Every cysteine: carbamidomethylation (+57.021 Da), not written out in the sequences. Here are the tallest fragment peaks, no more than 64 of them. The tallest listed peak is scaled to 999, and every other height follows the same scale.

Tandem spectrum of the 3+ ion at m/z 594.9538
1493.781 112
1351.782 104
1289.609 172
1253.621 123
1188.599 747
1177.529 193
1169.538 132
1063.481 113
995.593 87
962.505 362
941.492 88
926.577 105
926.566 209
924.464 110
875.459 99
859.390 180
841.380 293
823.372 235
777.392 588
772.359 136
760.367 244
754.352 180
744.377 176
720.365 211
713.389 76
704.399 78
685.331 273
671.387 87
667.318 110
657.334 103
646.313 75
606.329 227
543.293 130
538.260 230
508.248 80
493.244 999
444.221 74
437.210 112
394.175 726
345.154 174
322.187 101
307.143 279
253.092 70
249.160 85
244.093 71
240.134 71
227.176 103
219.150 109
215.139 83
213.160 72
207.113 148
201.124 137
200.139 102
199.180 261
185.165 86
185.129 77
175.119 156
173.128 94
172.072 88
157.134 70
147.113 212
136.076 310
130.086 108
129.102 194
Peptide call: ALHDTFSSFGNIVSCK
Certainty: 99%
Close rivals: nothing close
Mods: only the fixed ones
Molecular formula: C78H119N21O25S
Theoretical neutral mass: 1781.8407 Da
Mass error: -0.6 ppm
Intensity explained: 55%
Protein match: Polyadenylate-binding protein 2 (PAB2, P42731)
Residues: 139-154
Ion assignments:
129.102: y1-H2O
130.086: y1-NH3
147.113: y1
157.134: a2
172.072: int(GN)
185.129: b2
185.165: int(IV-CO)
213.160: int(IV)
253.092: int(HD)
307.143: y2
322.187: b3
394.175: y3
437.210: b4
493.244: y4
538.260: b5
606.329: y5
657.334: a6
667.318: b6-H2O
685.331: b6
720.365: y6
754.352: b7-H2O
760.367: y7-NH3
772.359: b7
777.392: y7
841.380: b8-H2O
859.390: b8
924.464: y8
1063.481: b10
1177.529: b11

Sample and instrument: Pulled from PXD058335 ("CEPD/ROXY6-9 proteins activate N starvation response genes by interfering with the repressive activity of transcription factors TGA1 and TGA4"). In terms of species, the sample is from Arabidopsis thaliana. The protease here was trypsin. Instrument for these spectra: Q Exactive HF. The peak lists were processed by MaxQuant, which moves fragments of known charge to their 1+ m/z.